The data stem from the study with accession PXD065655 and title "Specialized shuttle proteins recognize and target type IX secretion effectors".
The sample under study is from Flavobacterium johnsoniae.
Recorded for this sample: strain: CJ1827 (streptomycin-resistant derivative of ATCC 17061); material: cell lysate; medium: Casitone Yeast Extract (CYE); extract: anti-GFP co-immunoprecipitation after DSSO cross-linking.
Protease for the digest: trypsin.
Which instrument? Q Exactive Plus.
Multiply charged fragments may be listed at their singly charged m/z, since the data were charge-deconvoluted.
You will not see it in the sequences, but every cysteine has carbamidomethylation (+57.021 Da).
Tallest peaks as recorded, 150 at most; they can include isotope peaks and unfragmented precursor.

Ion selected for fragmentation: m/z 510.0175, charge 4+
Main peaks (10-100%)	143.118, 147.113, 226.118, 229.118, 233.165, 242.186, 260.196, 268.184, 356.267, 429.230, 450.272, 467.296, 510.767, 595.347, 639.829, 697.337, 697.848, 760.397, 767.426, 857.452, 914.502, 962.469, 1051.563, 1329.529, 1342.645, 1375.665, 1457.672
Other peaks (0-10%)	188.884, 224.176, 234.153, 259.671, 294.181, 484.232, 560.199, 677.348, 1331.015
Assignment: KLPQIDGSM[+15.9949]HFTASTFLK (prob. 0.99)
Elemental formula: C92H145N23O27S | Error: +0.4 ppm | Intensity explained: 62% | Backbone bonds with an ion: 10 of 17 | Protein: Uncharacterized lipoprotein YddW, UPF0748 family (SAMN05444388_102369, A0A1M5J3A6) | Location: 357-374 | Residues the ladder does not order: K1-L2, P3-Q4, G7-M9, T12-A13, S14-F16
Peak assignments: 226.118 is internal PQ, 1342.645 is y12, 467.296 is b4, 1457.672 is y13, 767.426 is y7, 450.272 is b4-NH3, 260.196 is y2, 914.502 is y8, 147.113 is y1, 595.347 is y5, 242.186 is b2, 1051.563 is y9, 229.118 is internal ID, 234.153 is b4++, 224.176 is b2-H2O